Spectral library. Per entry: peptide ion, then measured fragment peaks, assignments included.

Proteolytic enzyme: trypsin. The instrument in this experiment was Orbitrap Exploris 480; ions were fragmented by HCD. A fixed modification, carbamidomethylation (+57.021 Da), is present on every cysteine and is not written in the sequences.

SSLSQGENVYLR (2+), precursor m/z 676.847
m=110.071;h=0.19
m=120.080;h=0.34
m=129.065;h=0.11
m=129.101;h=0.66
m=130.086;h=0.12
m=136.075;h=0.68 imm Y
m=143.117;h=0.12
m=147.076;h=0.15 a2
m=147.112;h=0.24
m=173.128;h=0.48 internal SL-28
m=175.070;h=0.22 b2
m=175.118;h=0.43 y1
m=183.112;h=0.10 internal SL-18
m=185.164;h=0.12
m=200.138;h=0.14
m=201.122;h=0.33 internal SL
m=215.138;h=0.36
m=216.097;h=0.31 internal SQ
m=228.134;h=0.10
m=229.117;h=0.11
m=242.150;h=0.10
m=243.132;h=0.14
m=270.144;h=0.39 b3-18
m=288.155;h=0.11 b3
m=288.203;h=0.14 y2
m=330.167;h=0.10
m=357.174;h=0.10 b4-18
m=375.183;h=0.09 b4
m=451.265;h=0.23 y3
m=664.377;h=0.19 y5
m=789.386;h=0.09
m=790.403;h=0.14
m=793.414;h=0.12 y6
m=850.436;h=1.00 y7
m=886.442;h=0.23
m=894.424;h=0.09
m=961.476;h=0.17 y8-17
m=978.495;h=0.42 y8
m=1048.501;h=0.14 y9-17
m=1065.526;h=0.82 y9
Conf.: confident, 99%

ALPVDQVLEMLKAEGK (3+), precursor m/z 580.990
m=110.070;h=0.07
m=120.080;h=0.40
m=129.101;h=0.38 y1-18
m=130.085;h=0.08 y1-17
m=136.075;h=0.25
m=147.112;h=0.14 y1
m=157.132;h=1.00 a2
m=169.132;h=0.88 internal PV-28
m=175.118;h=0.07
m=185.127;h=0.22 b2
m=197.127;h=0.25 internal PV
m=200.138;h=0.08 internal KA
m=201.122;h=0.07
m=204.132;h=0.24 y2
m=215.139;h=0.08
m=233.163;h=0.11
m=244.091;h=0.31 internal DQ
m=244.163;h=0.16
m=312.154;h=0.20 internal PVD
m=315.164;h=0.09 y3-18
m=329.180;h=0.11 internal KAE
m=343.159;h=0.28 internal VDQ
m=404.213;h=0.18 y4
m=440.211;h=0.33 internal PVDQ
m=519.613;h=0.24 y14^3
m=532.304;h=0.25 y5
m=539.276;h=0.25 internal PVDQV
m=614.833;h=0.07 y11-17^2
m=645.391;h=0.15 y6
m=680.857;h=0.22 y12^2
m=730.390;h=0.09 y13^2
m=776.427;h=0.17 y7
m=778.910;h=0.12 y14^2
m=781.400;h=0.10
m=902.415;h=0.09
m=905.466;h=0.29 y8
m=912.438;h=0.08
m=1018.551;h=0.39 y9
m=1117.616;h=0.10 y10
m=1360.700;h=0.10 y12
Conf.: confident, 99%